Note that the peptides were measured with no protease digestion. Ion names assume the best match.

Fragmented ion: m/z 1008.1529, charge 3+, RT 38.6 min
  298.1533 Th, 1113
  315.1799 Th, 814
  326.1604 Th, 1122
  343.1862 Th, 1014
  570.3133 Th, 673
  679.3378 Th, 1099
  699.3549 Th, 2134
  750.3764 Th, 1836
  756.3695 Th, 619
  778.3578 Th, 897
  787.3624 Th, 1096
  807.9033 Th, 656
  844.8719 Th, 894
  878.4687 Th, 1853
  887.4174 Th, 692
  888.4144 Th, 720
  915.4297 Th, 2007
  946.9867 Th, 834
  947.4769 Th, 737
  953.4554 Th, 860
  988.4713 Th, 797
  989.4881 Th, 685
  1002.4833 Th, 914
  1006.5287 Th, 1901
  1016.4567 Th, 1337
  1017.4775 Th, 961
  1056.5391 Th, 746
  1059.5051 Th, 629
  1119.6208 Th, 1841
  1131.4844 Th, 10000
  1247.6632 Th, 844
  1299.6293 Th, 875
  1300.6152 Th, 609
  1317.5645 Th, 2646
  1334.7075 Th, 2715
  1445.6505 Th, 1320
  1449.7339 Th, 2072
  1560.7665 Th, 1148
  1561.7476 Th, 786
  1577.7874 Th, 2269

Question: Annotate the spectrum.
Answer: b9 (1131.4844); y11 (1334.7075); b10 (1317.5645); y13 (1577.7874); b5 (699.3549); y12 (1449.7339); y8 (1006.5287); y7 (878.4687); y9 (1119.6208); y6 (750.3764); b8 (1016.4567); b11 (1445.6505); y13-NH3 (1560.7665); b2-NH3 (326.1604); y5 (679.3378); b12++ (787.3624); b2 (343.1862); parent-NH3+++ (1002.4833); b12-H2O++ (778.3578); b13++ (844.8719); y10 (1247.6632); internal WK (315.1799); b7 isotope (888.4144); b7 (887.4174); b4 (570.3133); y17-H2O++ (1059.5051); b6 (756.3695)

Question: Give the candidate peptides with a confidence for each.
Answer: WRQVEGMEDWKQDSQLQKAREDIF
Confidence: confident, 98%
Lower-ranked matches: none in contention

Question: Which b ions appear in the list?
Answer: b2, b4, b5, b6, b7, b8, b9, b10, b11, b12 and b13.